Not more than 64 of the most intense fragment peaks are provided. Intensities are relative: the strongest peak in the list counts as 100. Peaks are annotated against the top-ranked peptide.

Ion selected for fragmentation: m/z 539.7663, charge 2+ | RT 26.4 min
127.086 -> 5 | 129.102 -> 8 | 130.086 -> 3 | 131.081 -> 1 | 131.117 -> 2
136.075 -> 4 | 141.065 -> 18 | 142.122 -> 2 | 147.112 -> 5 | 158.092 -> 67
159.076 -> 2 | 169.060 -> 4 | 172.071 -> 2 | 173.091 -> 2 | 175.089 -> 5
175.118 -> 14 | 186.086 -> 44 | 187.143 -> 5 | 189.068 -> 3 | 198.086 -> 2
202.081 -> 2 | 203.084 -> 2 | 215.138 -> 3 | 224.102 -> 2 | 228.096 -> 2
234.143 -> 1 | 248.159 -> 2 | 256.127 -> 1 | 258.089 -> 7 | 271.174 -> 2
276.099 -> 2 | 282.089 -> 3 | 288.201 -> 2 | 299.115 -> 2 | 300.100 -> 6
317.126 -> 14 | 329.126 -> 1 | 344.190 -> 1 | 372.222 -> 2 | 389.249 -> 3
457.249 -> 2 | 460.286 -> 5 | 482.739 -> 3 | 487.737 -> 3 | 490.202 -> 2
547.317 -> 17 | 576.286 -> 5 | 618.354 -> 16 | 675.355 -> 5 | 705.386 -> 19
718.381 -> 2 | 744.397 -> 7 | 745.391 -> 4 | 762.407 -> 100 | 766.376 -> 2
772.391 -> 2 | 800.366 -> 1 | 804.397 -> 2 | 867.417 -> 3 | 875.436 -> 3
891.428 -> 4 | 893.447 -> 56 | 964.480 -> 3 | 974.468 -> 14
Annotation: 762.407 (y8); 158.092 (a2); 893.447 (y9); 186.086 (b2); 705.386 (y7); 141.065 (internal SA-H2O); 547.317 (y5); 618.354 (y6); 317.126 (b3); 175.118 (y1); 744.397 (y8-H2O); 258.089 (internal MGS-H2O); 300.100 (b3-NH3); 175.089 (internal AM-CO); 460.286 (y4); 187.143 (internal TI-CO); 169.060 (b2-NH3); 875.436 (y9-H2O); 964.480 (y10); 215.138 (internal TI); 389.249 (y3); 189.068 (internal MG); 299.115 (b3-H2O); 159.076 (internal SA); 271.174 (y2-NH3); 288.201 (y2); 372.222 (y3-NH3); 276.099 (internal MGS); 203.084 (internal AM); 173.091 (internal AT); 131.081 (internal SA-CO); 344.190 (y7-H2O^2)
Proposed peptide: NAMGSASATIR (confident)
Modified residues: none
Molecular formula: C42H75N15O16S
Monoisotopic mass: 1077.5237 Da
Error: -5.2 ppm
Bond coverage: 10 of 10
Measured neutral mass: 1077.518 Da
Order not fixed by the main ion series: none

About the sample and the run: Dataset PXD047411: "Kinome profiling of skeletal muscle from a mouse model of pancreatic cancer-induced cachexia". This sample is of Mus musculus origin. The study examines how pancreatic cancer-induced cachexia changes the active kinome of skeletal muscle. Mice received orthotopic pancreatic cancer cells or a sham surgery. Quadriceps muscle was collected when tumour-bearing mice showed cachexia and was profiled by kinase inhibitor bead enrichment and LC-MS/MS. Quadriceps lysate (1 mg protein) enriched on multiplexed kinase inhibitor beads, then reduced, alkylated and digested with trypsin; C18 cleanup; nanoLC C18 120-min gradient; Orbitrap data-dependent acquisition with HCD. Protein cleavage by trypsin. The spectra come from Q Exactive HF, and fragmentation was by HCD.